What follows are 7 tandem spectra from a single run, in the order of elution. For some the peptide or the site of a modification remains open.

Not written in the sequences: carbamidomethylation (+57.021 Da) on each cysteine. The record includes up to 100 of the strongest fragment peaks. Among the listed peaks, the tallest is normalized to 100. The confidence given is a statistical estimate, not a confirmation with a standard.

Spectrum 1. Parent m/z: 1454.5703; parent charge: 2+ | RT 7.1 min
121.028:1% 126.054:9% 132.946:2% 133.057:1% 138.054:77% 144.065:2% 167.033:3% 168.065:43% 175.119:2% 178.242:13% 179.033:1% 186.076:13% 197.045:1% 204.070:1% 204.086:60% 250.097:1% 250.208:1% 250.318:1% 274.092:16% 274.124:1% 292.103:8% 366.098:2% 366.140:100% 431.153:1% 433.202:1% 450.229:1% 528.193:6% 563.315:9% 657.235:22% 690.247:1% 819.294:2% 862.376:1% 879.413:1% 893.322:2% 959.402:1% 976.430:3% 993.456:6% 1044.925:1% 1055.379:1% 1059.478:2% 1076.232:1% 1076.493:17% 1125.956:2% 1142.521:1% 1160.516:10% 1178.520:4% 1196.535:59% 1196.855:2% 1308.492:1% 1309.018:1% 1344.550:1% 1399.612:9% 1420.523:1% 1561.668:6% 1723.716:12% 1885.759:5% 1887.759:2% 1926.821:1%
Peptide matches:
1. N(+1913.68)NSDISSTR picked at isotope +1: probable, 90%
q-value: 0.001; Observed mass: 2907.126 Da (M+1 peak)
Ion assignments: 175.12 (y1) | 450.23 (y4) | 563.32 (y5) | 879.41 (y8) | 431.15 (b4) | 433.20 (y4-NH3) | 138.05 (oxonium HexNAc fragment) | 144.07 (oxonium HexNAc fragment) | 168.07 (oxonium HexNAc-2H2O) | 186.08 (oxonium HexNAc-H2O) | 204.09 (oxonium HexNAc) | 274.09 (oxonium NeuAc-H2O) | 292.10 (oxonium NeuAc) | 366.14 (oxonium HexHexNAc) | 528.19 (oxonium Hex2HexNAc) | 657.24 (oxonium HexHexNAcNeuAc) | 993.46 (Y0) | 1196.54 (Y1) | 1399.61 (Y2) | 1561.67 (Y3) | 1723.72 (Y4) | 1885.76 (Y5)

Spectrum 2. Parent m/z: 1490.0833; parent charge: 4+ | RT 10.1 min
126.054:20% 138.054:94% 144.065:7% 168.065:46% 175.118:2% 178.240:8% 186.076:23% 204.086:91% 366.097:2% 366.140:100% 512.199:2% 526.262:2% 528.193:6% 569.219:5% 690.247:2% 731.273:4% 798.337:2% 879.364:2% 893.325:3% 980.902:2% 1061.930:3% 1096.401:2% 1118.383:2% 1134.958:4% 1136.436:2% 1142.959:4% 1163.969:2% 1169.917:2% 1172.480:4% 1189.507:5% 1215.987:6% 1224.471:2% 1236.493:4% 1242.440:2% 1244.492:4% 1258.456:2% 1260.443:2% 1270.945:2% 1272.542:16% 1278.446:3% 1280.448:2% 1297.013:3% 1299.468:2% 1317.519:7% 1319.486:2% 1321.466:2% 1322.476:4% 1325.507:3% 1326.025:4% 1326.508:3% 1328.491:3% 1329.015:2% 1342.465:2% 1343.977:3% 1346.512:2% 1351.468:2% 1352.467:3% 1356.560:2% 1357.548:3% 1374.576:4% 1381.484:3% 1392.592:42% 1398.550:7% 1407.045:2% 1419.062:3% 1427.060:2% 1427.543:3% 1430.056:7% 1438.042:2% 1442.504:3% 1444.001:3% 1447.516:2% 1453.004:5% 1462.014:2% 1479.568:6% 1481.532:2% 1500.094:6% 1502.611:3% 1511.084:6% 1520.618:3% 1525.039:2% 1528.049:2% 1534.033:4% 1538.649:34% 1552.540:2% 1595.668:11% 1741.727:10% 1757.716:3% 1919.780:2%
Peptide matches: no reliable match
Observed mass: 5956.304 Da

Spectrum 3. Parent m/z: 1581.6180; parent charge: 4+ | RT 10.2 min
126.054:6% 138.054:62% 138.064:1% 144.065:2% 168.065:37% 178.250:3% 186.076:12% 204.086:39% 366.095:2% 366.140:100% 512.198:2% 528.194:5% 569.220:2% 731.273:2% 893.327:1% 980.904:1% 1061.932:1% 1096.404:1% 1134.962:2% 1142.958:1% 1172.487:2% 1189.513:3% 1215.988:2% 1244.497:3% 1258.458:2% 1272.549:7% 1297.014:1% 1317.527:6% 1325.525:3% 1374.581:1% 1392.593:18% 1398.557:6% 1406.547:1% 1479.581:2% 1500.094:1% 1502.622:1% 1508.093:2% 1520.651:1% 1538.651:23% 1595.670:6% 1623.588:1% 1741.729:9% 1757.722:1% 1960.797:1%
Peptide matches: no peptide assigned
Observed mass: 6322.443 Da

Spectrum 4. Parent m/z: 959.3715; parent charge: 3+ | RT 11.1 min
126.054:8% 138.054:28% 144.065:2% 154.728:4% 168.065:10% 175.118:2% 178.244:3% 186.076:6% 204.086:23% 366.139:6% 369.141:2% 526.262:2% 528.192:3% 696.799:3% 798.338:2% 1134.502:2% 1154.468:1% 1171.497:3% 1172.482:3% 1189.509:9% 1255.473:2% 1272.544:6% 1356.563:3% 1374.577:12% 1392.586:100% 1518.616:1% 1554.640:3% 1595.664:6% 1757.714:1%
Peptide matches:
1. EEQYNSTYR, glycosylated (about 1687 Da of glycan, composition uncertain): probable, 90%
Observed mass: 2875.093 Da
Ion assignments: 175.12 (y1) | 526.26 (y4) | 369.14 (b3-H2O) | 138.05 (oxonium HexNAc fragment) | 144.07 (oxonium HexNAc fragment) | 168.07 (oxonium HexNAc-2H2O) | 186.08 (oxonium HexNAc-H2O) | 204.09 (oxonium HexNAc) | 366.14 (oxonium HexHexNAc) | 528.19 (oxonium Hex2HexNAc) | 696.80 (Y1^2) | 798.34 (Y2^2) | 1189.51 (Y0) | 1392.59 (Y1) | 1595.66 (Y2) | 1757.71 (Y3)

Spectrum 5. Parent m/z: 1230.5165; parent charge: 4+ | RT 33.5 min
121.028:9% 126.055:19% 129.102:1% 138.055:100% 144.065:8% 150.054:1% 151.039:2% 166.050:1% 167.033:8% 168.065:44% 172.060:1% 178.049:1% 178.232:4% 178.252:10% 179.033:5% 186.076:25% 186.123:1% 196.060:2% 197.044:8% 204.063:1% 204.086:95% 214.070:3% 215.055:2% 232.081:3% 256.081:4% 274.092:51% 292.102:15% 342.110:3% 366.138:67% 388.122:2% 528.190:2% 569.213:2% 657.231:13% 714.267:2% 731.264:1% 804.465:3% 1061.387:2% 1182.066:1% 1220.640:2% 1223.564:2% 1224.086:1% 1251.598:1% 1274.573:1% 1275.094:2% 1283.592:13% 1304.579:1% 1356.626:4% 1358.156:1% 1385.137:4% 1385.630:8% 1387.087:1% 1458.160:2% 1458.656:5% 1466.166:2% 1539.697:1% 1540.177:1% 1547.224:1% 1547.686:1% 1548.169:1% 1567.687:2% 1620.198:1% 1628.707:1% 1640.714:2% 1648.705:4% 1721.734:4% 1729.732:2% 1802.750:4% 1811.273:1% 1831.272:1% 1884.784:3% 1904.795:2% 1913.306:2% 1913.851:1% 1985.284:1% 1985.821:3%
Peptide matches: no peptide assigned
Observed mass: 4918.037 Da

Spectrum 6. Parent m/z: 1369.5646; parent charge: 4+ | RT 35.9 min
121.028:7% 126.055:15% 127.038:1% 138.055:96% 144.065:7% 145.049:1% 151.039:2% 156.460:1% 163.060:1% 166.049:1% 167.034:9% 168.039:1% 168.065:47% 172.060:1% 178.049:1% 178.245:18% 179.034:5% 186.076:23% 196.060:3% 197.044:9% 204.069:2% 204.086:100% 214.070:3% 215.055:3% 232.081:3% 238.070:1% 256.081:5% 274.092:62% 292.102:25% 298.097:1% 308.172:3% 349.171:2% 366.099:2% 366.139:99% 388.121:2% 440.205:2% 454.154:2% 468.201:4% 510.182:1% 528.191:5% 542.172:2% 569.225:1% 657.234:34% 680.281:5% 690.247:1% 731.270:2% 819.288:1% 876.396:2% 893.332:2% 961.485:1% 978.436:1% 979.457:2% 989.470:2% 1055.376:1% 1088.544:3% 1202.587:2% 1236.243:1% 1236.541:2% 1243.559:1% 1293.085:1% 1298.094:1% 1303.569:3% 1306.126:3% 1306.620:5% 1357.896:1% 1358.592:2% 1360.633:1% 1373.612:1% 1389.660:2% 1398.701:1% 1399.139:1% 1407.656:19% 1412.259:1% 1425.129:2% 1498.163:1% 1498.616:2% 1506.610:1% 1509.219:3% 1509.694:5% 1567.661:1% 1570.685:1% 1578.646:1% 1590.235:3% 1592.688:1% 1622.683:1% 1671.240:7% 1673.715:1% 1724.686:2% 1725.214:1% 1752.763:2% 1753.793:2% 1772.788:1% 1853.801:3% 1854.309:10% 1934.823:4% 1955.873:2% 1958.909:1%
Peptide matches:
1. LGHCPDPVLVNGEFSSSGPVNVSDK carrying about 2864 Da of N-glycan of unsettled composition: probable, 90%
Observed mass: 5474.229 Da
Ion assignments: 349.17 (y3) | 308.17 (b3) | 468.20 (b4) | 680.28 (b6) | 876.40 (b8) | 989.47 (b9) | 1088.54 (b10) | 1202.59 (b11) | 440.21 (a4) | 961.49 (a9) | 138.06 (oxonium HexNAc fragment) | 144.07 (oxonium HexNAc fragment) | 168.07 (oxonium HexNAc-2H2O) | 186.08 (oxonium HexNAc-H2O) | 204.09 (oxonium HexNAc) | 366.14 (oxonium HexHexNAc) | 528.19 (oxonium Hex2HexNAc) | 1306.13 (Y0^2) | 1407.66 (Y1^2) | 1509.22 (Y2^2) | 1590.24 (Y3^2) | 1671.24 (Y4^2) | 298.10 (internal HC) | 1306.62 (Y0^2 isotope)

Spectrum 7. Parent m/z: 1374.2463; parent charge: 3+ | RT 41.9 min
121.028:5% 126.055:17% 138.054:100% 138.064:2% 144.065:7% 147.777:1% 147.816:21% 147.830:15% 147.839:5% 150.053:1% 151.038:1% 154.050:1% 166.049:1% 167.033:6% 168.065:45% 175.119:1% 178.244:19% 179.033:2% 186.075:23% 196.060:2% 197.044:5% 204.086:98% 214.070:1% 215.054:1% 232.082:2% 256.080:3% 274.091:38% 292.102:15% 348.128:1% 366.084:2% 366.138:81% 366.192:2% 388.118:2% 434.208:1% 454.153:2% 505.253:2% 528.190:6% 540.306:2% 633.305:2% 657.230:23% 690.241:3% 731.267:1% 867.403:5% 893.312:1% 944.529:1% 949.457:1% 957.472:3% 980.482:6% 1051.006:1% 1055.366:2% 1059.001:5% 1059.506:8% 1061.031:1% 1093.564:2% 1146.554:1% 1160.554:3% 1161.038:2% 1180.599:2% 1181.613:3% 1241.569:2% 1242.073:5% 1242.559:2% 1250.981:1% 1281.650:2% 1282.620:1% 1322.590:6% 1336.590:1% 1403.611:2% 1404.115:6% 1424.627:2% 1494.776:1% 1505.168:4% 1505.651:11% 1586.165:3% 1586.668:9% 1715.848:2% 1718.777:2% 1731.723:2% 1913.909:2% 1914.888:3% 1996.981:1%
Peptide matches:
1. LGYNAN(+2204.77)TSILSFQAVCR picked at isotope +2: probable, 90%
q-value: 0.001; Observed mass: 4119.717 Da (M+2 peak)
Ion assignments: 175.12 (y1) | 505.25 (y4) | 867.40 (y7) | 434.21 (y7^2) | 980.48 (y8) | 1093.56 (y9) | 1180.60 (y10) | 633.31 (b6) | 1281.65 (b12) | 138.05 (oxonium HexNAc fragment) | 144.07 (oxonium HexNAc fragment) | 168.07 (oxonium HexNAc-2H2O) | 186.08 (oxonium HexNAc-H2O) | 204.09 (oxonium HexNAc) | 274.09 (oxonium NeuAc-H2O) | 292.10 (oxonium NeuAc) | 366.14 (oxonium HexHexNAc) | 528.19 (oxonium Hex2HexNAc) | 657.23 (oxonium HexHexNAcNeuAc) | 957.47 (Y0^2) | 1059.00 (Y1^2) | 1160.55 (Y2^2) | 1241.57 (Y3^2) | 1322.59 (Y4^2) | 1403.61 (Y5^2) | 1059.51 (Y1^2 isotope) | 1242.07 (Y3^2 isotope) | 1404.12 (Y5^2 isotope)

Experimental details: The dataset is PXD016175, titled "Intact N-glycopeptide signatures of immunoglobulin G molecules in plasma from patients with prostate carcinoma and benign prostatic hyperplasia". Sample details: organism: Homo sapiens; material: blood plasma, purified IgG; clinical group: prostate carcinoma; extract: HILIC N-glycopeptide enrichment. Peptides were produced with trypsin as the protease. Spectra were acquired by HCD fragmentation; the instrument was Orbitrap Fusion Lumos.